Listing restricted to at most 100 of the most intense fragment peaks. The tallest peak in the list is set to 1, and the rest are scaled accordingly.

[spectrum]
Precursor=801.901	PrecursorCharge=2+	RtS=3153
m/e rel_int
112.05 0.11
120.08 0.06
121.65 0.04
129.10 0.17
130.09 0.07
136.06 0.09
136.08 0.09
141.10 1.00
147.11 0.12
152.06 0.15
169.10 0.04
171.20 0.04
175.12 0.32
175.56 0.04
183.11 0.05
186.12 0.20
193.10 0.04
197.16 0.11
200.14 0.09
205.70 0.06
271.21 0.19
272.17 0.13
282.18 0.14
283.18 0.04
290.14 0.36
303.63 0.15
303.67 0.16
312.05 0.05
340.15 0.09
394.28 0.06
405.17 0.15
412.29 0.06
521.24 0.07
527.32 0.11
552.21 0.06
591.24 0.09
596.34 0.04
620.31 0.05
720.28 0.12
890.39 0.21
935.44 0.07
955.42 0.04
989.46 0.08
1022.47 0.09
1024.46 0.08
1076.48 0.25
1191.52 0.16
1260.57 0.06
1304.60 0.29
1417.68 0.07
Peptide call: K(cam)ILDSVGIEADDDR, probability 0.55; or (cam)-KILDSVGIEADDDR, probability 0.30
These differ only in where the modification sits.
Protein match: Large ribosomal subunit protein P2 (RPLP2, P05387) | Location: 25-38 | Observed mass: 1601.787 Da
Peak identities, taking the likeliest candidate: 175.12 -> y1 | 290.14 -> y2 | 405.17 -> y3 | 591.24 -> y5 | 720.28 -> y6 | 890.39 -> y8 | 989.46 -> y9 | 1076.48 -> y10 | 1191.52 -> y11 | 1304.60 -> y12 | 1417.68 -> y13 | 412.29 -> b3 | 527.32 -> b4 | 282.18 -> b2-NH3 | 394.28 -> b3-H2O | 596.34 -> b5-H2O | 271.21 -> a2

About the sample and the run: Species listed for the study: Caenorhabditis elegans and Homo sapiens. Protease used: trypsin. Setup: Q Exactive HF, HCD.